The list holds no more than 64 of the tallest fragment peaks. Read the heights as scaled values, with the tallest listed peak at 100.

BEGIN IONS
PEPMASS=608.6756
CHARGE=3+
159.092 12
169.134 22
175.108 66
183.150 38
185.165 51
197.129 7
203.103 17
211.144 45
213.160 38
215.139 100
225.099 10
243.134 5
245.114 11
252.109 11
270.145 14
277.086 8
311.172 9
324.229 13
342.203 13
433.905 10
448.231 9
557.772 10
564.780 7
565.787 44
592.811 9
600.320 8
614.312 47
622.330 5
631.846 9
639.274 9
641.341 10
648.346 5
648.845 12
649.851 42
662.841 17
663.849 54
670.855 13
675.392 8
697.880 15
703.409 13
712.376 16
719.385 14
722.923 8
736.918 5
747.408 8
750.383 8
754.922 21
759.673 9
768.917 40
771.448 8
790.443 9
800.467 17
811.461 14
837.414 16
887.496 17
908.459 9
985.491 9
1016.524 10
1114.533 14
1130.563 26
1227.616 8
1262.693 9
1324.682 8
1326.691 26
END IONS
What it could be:
1) VLEM[Oxidation]YKVHNPVPLIVG [99%]
Precursor mass error: +1.9 ppm
Backbone bonds with an ion: 9 of 15
From protein: Integrin alpha-X (Itgax, Q9QXH4)
Residues: 1105-1120
Species: Mus musculus
Matched peaks: 175.108 y2 | 663.849 b11++ | 185.165 a2 | 614.312 b10++ | 565.787 b9++ | 768.917 b13++ | 213.160 b2 | 1326.691 b11 | 1130.563 b9 | 712.376 b12++ | 324.229 int. PLI | 342.203 b3 | 1016.524 b8 | 1262.693 b11-CH4SO | 448.231 int. VHNP | 311.172 int. NPV | 1227.616 b10

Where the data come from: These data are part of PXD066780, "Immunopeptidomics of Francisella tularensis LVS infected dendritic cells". Note that the peptides were measured with no protease digestion. Instrument: Q Exactive.